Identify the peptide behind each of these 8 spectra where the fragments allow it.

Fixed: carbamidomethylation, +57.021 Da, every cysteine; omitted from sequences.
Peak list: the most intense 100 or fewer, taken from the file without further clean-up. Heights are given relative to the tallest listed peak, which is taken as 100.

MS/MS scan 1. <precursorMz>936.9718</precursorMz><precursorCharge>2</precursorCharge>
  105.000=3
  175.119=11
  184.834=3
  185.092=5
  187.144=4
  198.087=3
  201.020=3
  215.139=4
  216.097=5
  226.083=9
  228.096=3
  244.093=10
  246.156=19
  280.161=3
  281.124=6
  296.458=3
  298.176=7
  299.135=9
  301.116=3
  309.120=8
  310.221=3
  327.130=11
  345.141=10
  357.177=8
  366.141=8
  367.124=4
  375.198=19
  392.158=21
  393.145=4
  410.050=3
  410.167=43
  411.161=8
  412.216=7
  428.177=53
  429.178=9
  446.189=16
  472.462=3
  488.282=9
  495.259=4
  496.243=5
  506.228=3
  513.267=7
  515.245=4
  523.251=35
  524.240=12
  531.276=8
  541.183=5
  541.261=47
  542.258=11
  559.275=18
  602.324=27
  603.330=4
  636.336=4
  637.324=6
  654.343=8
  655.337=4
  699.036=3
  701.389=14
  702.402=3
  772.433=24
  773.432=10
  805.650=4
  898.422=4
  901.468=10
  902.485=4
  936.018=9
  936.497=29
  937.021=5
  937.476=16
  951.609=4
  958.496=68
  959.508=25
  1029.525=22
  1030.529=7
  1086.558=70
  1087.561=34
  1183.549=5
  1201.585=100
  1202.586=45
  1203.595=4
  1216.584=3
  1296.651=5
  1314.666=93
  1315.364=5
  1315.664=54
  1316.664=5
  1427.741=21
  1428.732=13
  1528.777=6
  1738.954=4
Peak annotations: [(175.119, "y(1)"), (246.156, "y(2)"), (375.198, "y(3)"), (488.282, "y(4)"), (602.324, "y(5)"), (701.389, "y(6)"), (772.433, "y(7)"), (901.468, "y(8)"), (958.496, "y(9)"), (1029.525, "y(10)"), (1086.558, "y(11)"), (1201.585, "y(12)"), (1314.666, "y(13)"), (1427.741, "y(14)"), (1528.777, "y(15)"), (244.093, "b(2)"), (345.141, "b(3)"), (446.189, "b(4)"), (559.275, "b(5)"), (1296.651, "y(13)-H2O"), (226.083, "b(2)-H2O"), (327.130, "b(3)-H2O"), (428.177, "b(4)-H2O"), (541.261, "b(5)-H2O"), (654.343, "b(6)-H2O"), (655.337, "b(6)-NH3"), (898.422, "b(9)-NH3"), (216.097, "a(2)"), (531.276, "a(5)"), (187.144, "internal TI-CO"), (215.139, "internal TI"), (301.116, "internal DGAG"), (357.177, "internal NIE"), (429.178, "b(4)-H2O M+1"), (603.330, "y(5) M+1"), (773.432, "y(7) M+1"), (959.508, "y(9) M+1"), (1030.529, "y(10) M+1"), (1087.561, "y(11) M+1"), (1202.586, "y(12) M+1"), (1203.595, "y(12) M+2"), (1315.664, "y(13) M+1"), (1316.664, "y(13) M+2"), (1428.732, "y(14) M+1")]
Leading candidate: ENTTIIDGAGEAVNIEAR
Posterior probability: 99%
Formula: C77H129N23O31

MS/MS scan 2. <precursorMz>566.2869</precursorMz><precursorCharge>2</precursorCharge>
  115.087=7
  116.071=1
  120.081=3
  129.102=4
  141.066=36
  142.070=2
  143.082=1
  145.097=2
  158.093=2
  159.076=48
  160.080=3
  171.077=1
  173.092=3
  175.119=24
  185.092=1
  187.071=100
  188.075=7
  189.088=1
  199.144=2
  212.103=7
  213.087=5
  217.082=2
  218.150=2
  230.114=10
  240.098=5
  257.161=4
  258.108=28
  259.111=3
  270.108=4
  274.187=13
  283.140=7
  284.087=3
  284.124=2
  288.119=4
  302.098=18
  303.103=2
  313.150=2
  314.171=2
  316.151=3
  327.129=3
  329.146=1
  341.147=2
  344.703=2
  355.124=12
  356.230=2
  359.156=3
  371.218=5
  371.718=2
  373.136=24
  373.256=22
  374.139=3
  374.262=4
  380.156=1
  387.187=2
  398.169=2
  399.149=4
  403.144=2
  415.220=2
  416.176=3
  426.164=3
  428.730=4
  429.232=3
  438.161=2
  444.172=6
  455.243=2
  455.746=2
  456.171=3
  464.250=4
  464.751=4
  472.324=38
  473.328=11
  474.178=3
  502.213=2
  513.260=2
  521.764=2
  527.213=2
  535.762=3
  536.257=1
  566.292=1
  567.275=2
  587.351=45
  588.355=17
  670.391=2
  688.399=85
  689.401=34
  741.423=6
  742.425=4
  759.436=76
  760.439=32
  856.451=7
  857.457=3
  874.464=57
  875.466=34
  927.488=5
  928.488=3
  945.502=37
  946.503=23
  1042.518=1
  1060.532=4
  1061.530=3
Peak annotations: [(175.119, "y(1)"), (274.187, "y(2)"), (373.256, "y(3)"), (472.324, "y(4)"), (587.351, "y(5)"), (688.399, "y(6)"), (344.703, "y(6)^2+"), (759.436, "y(7)"), (874.464, "y(8)"), (945.502, "y(9)"), (1060.532, "y(10)"), (187.071, "b(2)"), (258.108, "b(3)"), (373.136, "b(4)"), (444.172, "b(5)"), (158.093, "y(1)-NH3"), (257.161, "y(2)-NH3"), (356.230, "y(3)-NH3"), (670.391, "y(6)-H2O"), (741.423, "y(7)-H2O"), (371.218, "y(7)-H2O^2+"), (856.451, "y(8)-H2O"), (428.730, "y(8)-H2O^2+"), (927.488, "y(9)-H2O"), (464.250, "y(9)-H2O^2+"), (1042.518, "y(10)-H2O"), (521.764, "y(10)-H2O^2+"), (240.098, "b(3)-H2O"), (355.124, "b(4)-H2O"), (426.164, "b(5)-H2O"), (527.213, "b(6)-H2O"), (159.076, "a(2)"), (230.114, "a(3)"), (416.176, "a(5)"), (145.097, "internal AT-CO"), (173.092, "internal AT"), (189.088, "internal TD-CO"), (199.144, "internal VV"), (217.082, "internal TD"), (270.108, "internal DAT-H2O"), (288.119, "internal DAT"), (302.098, "internal DAD"), (314.171, "internal DVV"), (316.151, "internal TDV"), (359.156, "internal ADAT"), (387.187, "internal ATDV"), (403.144, "internal DATD"), (415.220, "internal TDVV"), (160.080, "a(2) M+1"), (188.075, "b(2) M+1"), (259.111, "b(3) M+1"), (303.103, "internal DAD M+1"), (371.718, "y(7)-H2O^2+ M+1"), (374.139, "b(4) M+1"), (374.262, "y(3) M+1"), (429.232, "y(8)-H2O^2+ M+1"), (464.751, "y(9)-H2O^2+ M+1"), (473.328, "y(4) M+1"), (588.355, "y(5) M+1"), (689.401, "y(6) M+1"), (742.425, "y(7)-H2O M+1"), (760.439, "y(7) M+1"), (857.457, "y(8)-H2O M+1"), (875.466, "y(8) M+1"), (928.488, "y(9)-H2O M+1"), (946.503, "y(9) M+1"), (1061.530, "y(10) M+1")]
Leading candidate: ADADATDVVVR
Posterior probability: 99%
Formula: C46H78N14O19

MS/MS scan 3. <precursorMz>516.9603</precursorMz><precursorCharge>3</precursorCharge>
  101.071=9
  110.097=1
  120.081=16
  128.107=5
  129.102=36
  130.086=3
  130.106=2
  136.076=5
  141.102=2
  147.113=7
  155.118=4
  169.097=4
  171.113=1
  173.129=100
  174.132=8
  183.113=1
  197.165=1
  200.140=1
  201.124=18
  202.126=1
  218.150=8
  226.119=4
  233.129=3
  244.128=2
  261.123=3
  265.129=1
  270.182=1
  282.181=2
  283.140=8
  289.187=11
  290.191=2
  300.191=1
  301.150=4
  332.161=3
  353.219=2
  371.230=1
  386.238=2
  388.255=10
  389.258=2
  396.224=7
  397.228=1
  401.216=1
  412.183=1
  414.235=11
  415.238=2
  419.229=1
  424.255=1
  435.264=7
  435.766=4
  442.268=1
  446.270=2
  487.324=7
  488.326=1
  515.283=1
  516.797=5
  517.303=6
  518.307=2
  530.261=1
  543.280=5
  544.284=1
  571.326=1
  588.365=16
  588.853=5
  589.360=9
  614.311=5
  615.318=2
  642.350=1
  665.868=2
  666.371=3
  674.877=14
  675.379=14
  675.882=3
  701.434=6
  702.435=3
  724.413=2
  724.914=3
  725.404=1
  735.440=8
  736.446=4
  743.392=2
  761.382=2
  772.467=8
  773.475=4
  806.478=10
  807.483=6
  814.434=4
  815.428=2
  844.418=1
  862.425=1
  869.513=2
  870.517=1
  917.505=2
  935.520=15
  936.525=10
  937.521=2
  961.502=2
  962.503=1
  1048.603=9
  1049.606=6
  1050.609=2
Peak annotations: [(147.113, "y(1)"), (588.365, "y(5)"), (735.440, "y(6)"), (806.478, "y(7)"), (588.853, "y(11)^2+"), (725.404, "y(14)^2+"), (642.350, "b(7)"), (743.392, "b(8)"), (814.434, "b(9)"), (961.502, "b(10)"), (129.102, "y(1)-H2O"), (130.086, "y(1)-NH3"), (169.097, "b(2)-H2O"), (120.081, "immonium F"), (130.106, "y(1)-H2O M+1"), (736.446, "y(6) M+1"), (807.483, "y(7) M+1"), (962.503, "b(10) M+1")]
Leading candidate: VSADVVATAFELAKK
Posterior probability: 90%
Formula: C70H117N17O22
Further peaks fit a co-eluting peptide: TVGDKLEAFTVVAAK [z=3] - b(2) 201.124, y(2) 218.150, y(3) 289.187, y(4) 388.255, y(5) 487.324, y(9) 935.520, y(10) 1048.603

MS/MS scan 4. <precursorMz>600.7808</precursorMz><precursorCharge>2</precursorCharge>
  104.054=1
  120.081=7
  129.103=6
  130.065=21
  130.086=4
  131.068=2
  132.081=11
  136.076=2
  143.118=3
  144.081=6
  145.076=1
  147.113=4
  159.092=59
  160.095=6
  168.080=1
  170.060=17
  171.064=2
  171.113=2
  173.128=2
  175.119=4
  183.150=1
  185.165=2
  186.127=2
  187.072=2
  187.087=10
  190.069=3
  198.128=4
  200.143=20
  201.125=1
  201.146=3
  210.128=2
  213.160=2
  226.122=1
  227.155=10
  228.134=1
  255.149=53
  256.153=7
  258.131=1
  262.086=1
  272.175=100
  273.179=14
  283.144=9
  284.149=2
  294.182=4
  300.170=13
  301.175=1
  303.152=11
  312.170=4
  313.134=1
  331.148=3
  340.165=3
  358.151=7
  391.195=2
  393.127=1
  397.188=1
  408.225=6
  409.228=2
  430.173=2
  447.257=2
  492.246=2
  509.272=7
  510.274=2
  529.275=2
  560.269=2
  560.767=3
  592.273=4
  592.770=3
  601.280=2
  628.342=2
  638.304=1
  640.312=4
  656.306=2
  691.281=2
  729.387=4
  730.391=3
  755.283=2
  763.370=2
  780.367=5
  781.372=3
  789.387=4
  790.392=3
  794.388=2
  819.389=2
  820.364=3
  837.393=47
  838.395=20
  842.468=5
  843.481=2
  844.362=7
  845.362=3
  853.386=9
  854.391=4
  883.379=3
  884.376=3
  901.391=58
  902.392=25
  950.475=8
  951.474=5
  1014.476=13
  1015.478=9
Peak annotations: [(147.113, "y(1)"), (294.182, "y(2)"), (408.225, "y(3)"), (509.272, "y(4)"), (656.306, "y(5)"), (844.362, "y(7)"), (901.391, "y(8)"), (1014.476, "y(9)"), (300.170, "b(2)"), (129.103, "y(1)-H2O"), (130.086, "y(1)-NH3"), (391.195, "y(3)-NH3"), (492.246, "y(4)-NH3"), (638.304, "y(5)-H2O"), (780.367, "y(7)-CH4SO"), (837.393, "y(8)-CH4SO"), (883.379, "y(8)-H2O"), (950.475, "y(9)-CH4SO"), (272.175, "a(2)"), (592.273, "parent-NH3^2+"), (143.118, "internal LG-CO"), (171.113, "internal LG"), (228.134, "internal LGG"), (393.127, "internal GGMM(ox)"), (104.054, "immonium M"), (120.081, "immonium F"), (159.092, "immonium W"), (160.095, "immonium W M+1"), (273.179, "a(2) M+1"), (301.175, "b(2) M+1"), (409.228, "y(3) M+1"), (510.274, "y(4) M+1"), (592.770, "parent-NH3^2+ M+1"), (781.372, "y(7)-CH4SO M+1"), (838.395, "y(8)-CH4SO M+1"), (845.362, "y(7) M+1"), (884.376, "y(8)-H2O M+1"), (902.392, "y(8) M+1"), (951.474, "y(9)-CH4SO M+1"), (1015.478, "y(9) M+1")]
Leading candidate: WLGGMM(ox)TNFK
Posterior probability: 60%
Other candidates: WLGGM(ox)MTNFK, 40%
The doubt is over which residue is modified.

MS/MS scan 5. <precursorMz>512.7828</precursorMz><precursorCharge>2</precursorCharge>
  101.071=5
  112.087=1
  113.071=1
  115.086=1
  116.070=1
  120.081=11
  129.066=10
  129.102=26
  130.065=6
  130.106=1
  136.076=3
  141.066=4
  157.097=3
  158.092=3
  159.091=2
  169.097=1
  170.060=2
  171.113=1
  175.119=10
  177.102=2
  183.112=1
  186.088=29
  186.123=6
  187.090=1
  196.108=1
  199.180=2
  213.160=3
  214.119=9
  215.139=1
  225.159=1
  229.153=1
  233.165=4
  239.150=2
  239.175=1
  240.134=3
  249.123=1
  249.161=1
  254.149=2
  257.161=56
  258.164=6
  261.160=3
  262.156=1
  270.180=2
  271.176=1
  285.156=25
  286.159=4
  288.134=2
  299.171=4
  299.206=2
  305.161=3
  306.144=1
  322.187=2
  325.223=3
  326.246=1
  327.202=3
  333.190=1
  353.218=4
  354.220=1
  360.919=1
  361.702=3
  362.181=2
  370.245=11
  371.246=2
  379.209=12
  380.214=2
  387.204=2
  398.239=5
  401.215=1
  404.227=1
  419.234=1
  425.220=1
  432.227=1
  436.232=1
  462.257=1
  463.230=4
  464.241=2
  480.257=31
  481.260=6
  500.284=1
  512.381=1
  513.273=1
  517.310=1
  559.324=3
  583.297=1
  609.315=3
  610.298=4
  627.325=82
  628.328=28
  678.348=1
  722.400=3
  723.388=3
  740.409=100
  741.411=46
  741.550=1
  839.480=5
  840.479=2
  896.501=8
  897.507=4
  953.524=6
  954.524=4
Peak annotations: [(175.119, "y(1)"), (322.187, "y(2)"), (379.209, "y(3)"), (480.257, "y(4)"), (627.325, "y(5)"), (740.409, "y(6)"), (839.480, "y(7)"), (896.501, "y(8)"), (953.524, "y(9)"), (129.066, "b(2)"), (186.088, "b(3)"), (285.156, "b(4)"), (398.239, "b(5)"), (305.161, "y(2)-NH3"), (362.181, "y(3)-NH3"), (463.230, "y(4)-NH3"), (609.315, "y(5)-H2O"), (610.298, "y(5)-NH3"), (722.400, "y(6)-H2O"), (723.388, "y(6)-NH3"), (361.702, "y(6)-H2O^2+"), (101.071, "a(2)"), (158.092, "a(3)"), (257.161, "a(4)"), (370.245, "a(5)"), (129.102, "internal GV-CO"), (157.097, "internal GV"), (213.160, "internal VL"), (214.119, "internal GGV"), (233.165, "internal LF-CO"), (249.123, "internal FT"), (261.160, "internal LF"), (270.180, "internal GVL"), (288.134, "internal FTG-H2O"), (306.144, "internal FTG"), (327.202, "internal GGVL"), (112.087, "immonium R-NH3"), (120.081, "immonium F"), (130.106, "internal GV-CO M+1"), (187.090, "b(3) M+1"), (258.164, "a(4) M+1"), (286.159, "b(4) M+1"), (371.246, "a(5) M+1"), (380.214, "y(3) M+1"), (481.260, "y(4) M+1"), (628.328, "y(5) M+1"), (741.411, "y(6) M+1"), (840.479, "y(7) M+1"), (897.507, "y(8) M+1"), (954.524, "y(9) M+1")]
Leading candidate: AGGVLFTGFR
Posterior probability: 99%
Formula: C48H73N13O12

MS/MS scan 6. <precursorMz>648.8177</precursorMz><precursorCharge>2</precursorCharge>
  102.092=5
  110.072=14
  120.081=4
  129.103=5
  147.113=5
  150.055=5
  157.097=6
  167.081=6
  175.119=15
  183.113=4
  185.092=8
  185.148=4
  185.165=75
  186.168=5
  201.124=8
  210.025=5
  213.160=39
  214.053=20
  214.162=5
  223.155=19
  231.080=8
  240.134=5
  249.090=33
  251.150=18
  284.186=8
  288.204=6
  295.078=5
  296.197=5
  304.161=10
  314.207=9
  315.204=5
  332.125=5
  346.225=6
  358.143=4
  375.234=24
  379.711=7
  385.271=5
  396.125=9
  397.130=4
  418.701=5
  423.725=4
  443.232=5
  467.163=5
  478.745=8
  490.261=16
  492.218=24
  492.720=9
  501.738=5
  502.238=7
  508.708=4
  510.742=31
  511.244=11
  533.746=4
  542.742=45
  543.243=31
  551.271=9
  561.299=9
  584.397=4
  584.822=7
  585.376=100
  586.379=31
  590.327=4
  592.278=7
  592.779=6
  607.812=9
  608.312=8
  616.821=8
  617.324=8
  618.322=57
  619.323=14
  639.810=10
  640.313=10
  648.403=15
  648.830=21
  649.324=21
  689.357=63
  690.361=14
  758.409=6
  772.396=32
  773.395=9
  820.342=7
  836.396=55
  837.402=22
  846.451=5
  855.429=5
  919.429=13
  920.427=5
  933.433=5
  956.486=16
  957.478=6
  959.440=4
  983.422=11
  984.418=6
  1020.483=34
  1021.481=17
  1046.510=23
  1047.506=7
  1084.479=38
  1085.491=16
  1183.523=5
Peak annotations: [(175.119, "y(1)"), (288.204, "y(2)"), (375.234, "y(3)"), (490.261, "y(4)"), (561.299, "y(5)"), (618.322, "y(6)"), (689.357, "y(7)"), (836.396, "y(8)"), (418.701, "y(8)^2+"), (983.422, "y(9)"), (492.218, "y(9)^2+"), (1084.479, "y(10)"), (542.742, "y(10)^2+"), (592.278, "y(11)^2+"), (213.160, "b(2)"), (314.207, "b(3)"), (772.396, "y(8)-CH4SO"), (919.429, "y(9)-CH4SO"), (1020.483, "y(10)-CH4SO"), (510.742, "y(10)-CH4SO^2+"), (296.197, "b(3)-H2O"), (443.232, "b(4)-H2O"), (185.165, "a(2)"), (616.821, "parent-CH4SO^2+"), (639.810, "parent-H2O^2+"), (640.313, "parent-NH3^2+"), (183.113, "internal VT-H2O"), (201.124, "internal VT"), (231.080, "internal TM(ox)-H2O"), (249.090, "internal TM(ox)"), (295.078, "internal M(ox)M(ox)"), (396.125, "internal TM(ox)M(ox)"), (467.163, "internal TM(ox)M(ox)A"), (186.168, "a(2) M+1"), (214.162, "b(2) M+1"), (397.130, "internal TM(ox)M(ox) M+1"), (492.720, "y(9)^2+ M+1"), (511.244, "y(10)-CH4SO^2+ M+1"), (543.243, "y(10)^2+ M+1"), (592.779, "y(11)^2+ M+1"), (617.324, "parent-CH4SO^2+ M+1"), (619.323, "y(6) M+1"), (690.361, "y(7) M+1"), (773.395, "y(8)-CH4SO M+1"), (837.402, "y(8) M+1"), (920.427, "y(9)-CH4SO M+1"), (984.418, "y(9) M+1"), (1021.481, "y(10)-CH4SO M+1"), (1085.491, "y(10) M+1")]
Leading candidate: IVTM(ox)M(ox)AGADSIR
Posterior probability: 99%
Formula: C52H93N15O19S2

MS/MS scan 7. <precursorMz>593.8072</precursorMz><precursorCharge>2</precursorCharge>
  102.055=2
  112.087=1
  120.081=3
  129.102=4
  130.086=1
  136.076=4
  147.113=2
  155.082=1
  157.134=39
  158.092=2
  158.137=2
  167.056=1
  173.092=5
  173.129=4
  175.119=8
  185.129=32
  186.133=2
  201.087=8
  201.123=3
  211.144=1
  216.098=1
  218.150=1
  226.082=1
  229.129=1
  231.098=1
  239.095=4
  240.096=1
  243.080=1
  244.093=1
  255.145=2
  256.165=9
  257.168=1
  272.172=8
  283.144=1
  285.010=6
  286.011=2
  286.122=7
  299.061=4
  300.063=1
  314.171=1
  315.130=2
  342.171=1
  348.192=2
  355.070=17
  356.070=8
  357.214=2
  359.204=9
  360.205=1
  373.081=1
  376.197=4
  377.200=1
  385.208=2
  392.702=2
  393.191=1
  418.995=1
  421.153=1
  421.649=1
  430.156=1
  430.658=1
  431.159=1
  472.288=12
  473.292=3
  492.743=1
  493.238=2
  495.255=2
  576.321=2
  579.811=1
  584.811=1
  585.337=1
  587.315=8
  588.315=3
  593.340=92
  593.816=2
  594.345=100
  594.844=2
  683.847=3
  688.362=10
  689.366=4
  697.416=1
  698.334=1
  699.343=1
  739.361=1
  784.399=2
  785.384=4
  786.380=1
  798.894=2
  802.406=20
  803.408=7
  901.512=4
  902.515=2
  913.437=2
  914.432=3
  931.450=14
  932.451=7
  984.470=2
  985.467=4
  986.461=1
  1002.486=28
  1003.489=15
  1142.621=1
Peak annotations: [(175.119, "y(1)"), (272.172, "y(2)"), (359.204, "y(3)"), (472.288, "y(4)"), (587.315, "y(5)"), (688.362, "y(6)"), (802.406, "y(7)"), (931.450, "y(8)"), (1002.486, "y(9)"), (185.129, "b(2)"), (256.165, "b(3)"), (385.208, "b(4)"), (158.092, "y(1)-NH3"), (255.145, "y(2)-NH3"), (784.399, "y(7)-H2O"), (785.384, "y(7)-NH3"), (392.702, "y(7)-H2O^2+"), (393.191, "y(7)-NH3^2+"), (913.437, "y(8)-H2O"), (984.470, "y(9)-H2O"), (985.467, "y(9)-NH3"), (492.743, "y(9)-H2O^2+"), (493.238, "y(9)-NH3^2+"), (157.134, "a(2)"), (357.214, "a(4)"), (173.092, "internal AE-CO"), (173.129, "internal LS-CO"), (201.087, "internal AE"), (201.123, "internal LS"), (216.098, "internal NT"), (226.082, "internal EN-H2O"), (244.093, "internal EN"), (314.171, "internal LAE"), (315.130, "internal AEN"), (102.055, "immonium E"), (112.087, "immonium R-NH3"), (158.137, "a(2) M+1"), (186.133, "b(2) M+1"), (257.168, "b(3) M+1"), (360.205, "y(3) M+1"), (473.292, "y(4) M+1"), (588.315, "y(5) M+1"), (689.366, "y(6) M+1"), (803.408, "y(7) M+1"), (932.451, "y(8) M+1"), (1003.489, "y(9) M+1")]
Leading candidate: ALAENTDLSPR
Posterior probability: 99%
Formula: C49H83N15O19

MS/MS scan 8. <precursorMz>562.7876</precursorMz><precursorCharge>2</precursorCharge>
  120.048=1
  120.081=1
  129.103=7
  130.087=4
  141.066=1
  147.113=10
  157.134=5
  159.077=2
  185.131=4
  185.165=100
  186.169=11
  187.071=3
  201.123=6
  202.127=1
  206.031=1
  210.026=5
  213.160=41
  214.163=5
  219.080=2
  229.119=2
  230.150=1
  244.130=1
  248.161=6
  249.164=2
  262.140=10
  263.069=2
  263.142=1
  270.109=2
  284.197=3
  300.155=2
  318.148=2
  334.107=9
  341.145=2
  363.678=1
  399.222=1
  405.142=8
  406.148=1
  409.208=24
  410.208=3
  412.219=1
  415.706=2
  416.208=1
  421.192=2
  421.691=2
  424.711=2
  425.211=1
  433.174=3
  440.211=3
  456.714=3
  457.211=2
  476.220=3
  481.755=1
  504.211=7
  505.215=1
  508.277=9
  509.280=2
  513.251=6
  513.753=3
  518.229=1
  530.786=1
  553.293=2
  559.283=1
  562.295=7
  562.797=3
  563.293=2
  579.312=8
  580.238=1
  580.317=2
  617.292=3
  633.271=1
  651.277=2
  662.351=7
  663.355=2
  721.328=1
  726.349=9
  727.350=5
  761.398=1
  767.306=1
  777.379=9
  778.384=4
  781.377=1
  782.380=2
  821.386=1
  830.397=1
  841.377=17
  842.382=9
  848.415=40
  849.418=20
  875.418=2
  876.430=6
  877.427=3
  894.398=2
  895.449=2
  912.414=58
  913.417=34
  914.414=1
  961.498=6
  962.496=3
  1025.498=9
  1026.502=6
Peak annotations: [(147.113, "y(1)"), (262.140, "y(2)"), (409.208, "y(3)"), (508.277, "y(4)"), (579.312, "y(5)"), (726.349, "y(6)"), (363.678, "y(6)^2+"), (841.377, "y(7)"), (421.192, "y(7)^2+"), (912.414, "y(8)"), (456.714, "y(8)^2+"), (1025.498, "y(9)"), (513.251, "y(9)^2+"), (213.160, "b(2)"), (284.197, "b(3)"), (399.222, "b(4)"), (617.292, "b(6)"), (129.103, "y(1)-H2O"), (130.087, "y(1)-NH3"), (244.130, "y(2)-H2O"), (662.351, "y(6)-CH4SO"), (777.379, "y(7)-CH4SO"), (848.415, "y(8)-CH4SO"), (894.398, "y(8)-H2O"), (424.711, "y(8)-CH4SO^2+"), (961.498, "y(9)-CH4SO"), (185.165, "a(2)"), (530.786, "parent-CH4SO^2+"), (159.077, "internal AD-CO"), (187.071, "internal AD"), (219.080, "internal M(ox)A"), (263.069, "internal DM(ox)"), (300.155, "internal LAD"), (318.148, "internal M(ox)AV"), (334.107, "internal ADM(ox)"), (405.142, "internal ADM(ox)A"), (433.174, "internal DM(ox)AV"), (120.081, "immonium F"), (186.169, "a(2) M+1"), (214.163, "b(2) M+1"), (263.142, "y(2) M+1"), (406.148, "internal ADM(ox)A M+1"), (410.208, "y(3) M+1"), (421.691, "y(7)^2+ M+1"), (425.211, "y(8)-CH4SO^2+ M+1"), (509.280, "y(4) M+1"), (513.753, "y(9)^2+ M+1"), (580.317, "y(5) M+1"), (663.355, "y(6)-CH4SO M+1"), (727.350, "y(6) M+1"), (778.384, "y(7)-CH4SO M+1"), (842.382, "y(7) M+1"), (849.418, "y(8)-CH4SO M+1"), (913.417, "y(8) M+1"), (914.414, "y(8) M+2"), (962.496, "y(9)-CH4SO M+1"), (1026.502, "y(9) M+1")]
Leading candidate: VLADM(ox)AVFDK
Posterior probability: 99%
Formula: C50H81N11O16S

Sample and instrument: Species in the dataset: Homo sapiens and Burkholderia thailandensis. The study applies BONCAT labelling (azidonorleucine incorporated through an engineered methionyl-tRNA synthetase, then biotin click chemistry and streptavidin enrichment) to Burkholderia thailandensis. It profiles the bacterial proteome during infection of A549 human lung epithelial cells and compares it with bacterial monoculture in LB. Input lysates and enriched eluates were analysed, with three biological replicates per condition for the quantitative comparison. Digestion of the proteins employed trypsin. The instrument was Q Exactive.